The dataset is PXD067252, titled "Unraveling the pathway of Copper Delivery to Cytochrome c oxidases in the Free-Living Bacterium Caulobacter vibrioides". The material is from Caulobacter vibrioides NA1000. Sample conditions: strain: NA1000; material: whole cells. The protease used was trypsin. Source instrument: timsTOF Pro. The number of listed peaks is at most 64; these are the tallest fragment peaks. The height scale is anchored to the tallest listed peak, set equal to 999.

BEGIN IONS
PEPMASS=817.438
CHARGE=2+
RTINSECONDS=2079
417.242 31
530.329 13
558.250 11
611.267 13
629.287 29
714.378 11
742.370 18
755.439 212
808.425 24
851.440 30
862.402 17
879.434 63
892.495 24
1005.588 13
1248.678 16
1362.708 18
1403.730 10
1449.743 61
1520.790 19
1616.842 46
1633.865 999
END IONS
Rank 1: LASNQDLHPQILER (prob. 0.99)
Theoretical neutral mass: 1632.8584 Da
Backbone bonds with an ion: 9 of 13
Protein: Inositol-1-monophosphatase (suhB, Q9A3D5)
Location: 239-252
Taxon: Caulobacter vibrioides
Observed mass: 1632.861 Da
Order not shown by the fragments: Q5-D6, P9-Q10, L12-R14
Fragment annotation: 417.24 (y3) | 530.33 (y4) | 755.44 (y6) | 892.50 (y7) | 1005.59 (y8) | 1248.68 (y10) | 1362.71 (y11) | 1449.74 (y12) | 1520.79 (y13) | 629.29 (b6) | 742.37 (b7) | 879.43 (b8) | 611.27 (b6-H2O) | 862.40 (b8-NH3) | 714.38 (a7) | 851.44 (a8) | 808.43 (parent-H2O^2) | 1633.87 (parent)